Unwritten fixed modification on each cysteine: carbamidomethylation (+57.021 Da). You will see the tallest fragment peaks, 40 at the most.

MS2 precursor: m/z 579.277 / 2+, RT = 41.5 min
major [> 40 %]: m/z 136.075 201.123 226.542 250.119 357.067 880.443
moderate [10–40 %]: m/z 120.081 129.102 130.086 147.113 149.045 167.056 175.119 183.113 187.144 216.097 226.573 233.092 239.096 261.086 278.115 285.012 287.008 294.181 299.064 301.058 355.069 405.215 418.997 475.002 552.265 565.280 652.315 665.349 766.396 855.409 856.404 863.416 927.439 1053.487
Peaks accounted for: 250.119 [a2] | 136.075 [imm(Y)] | 880.443 [y7] | 129.102 [y1-18] | 294.181 [y2] | 552.265 [y4] | 120.081 [imm(F)] | 147.113 [y1] | 261.086 [b2-17] | 665.349 [y5] | 863.416 [y7-17] | 278.115 [b2] | 130.086 [y1-17] | 766.396 [y6] | 405.215 [y3-18]
Match: NYNTIEEFK
Est. probability: 99%
Mods: none; Elemental formula: C52H76N12O18; Monoisotopic mass: 1156.5401 Da; Bonds covered: 6 of 8; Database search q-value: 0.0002; Neutral mass: 1156.539 Da

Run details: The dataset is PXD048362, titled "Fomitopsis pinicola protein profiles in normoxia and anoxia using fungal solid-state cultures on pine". The sample is from Fomitopsis pinicola. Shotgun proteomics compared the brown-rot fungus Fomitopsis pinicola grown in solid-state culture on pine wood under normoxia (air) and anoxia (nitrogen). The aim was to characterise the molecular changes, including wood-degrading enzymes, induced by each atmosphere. Digestion: trypsin. The measurements were made on Orbitrap Exploris 480.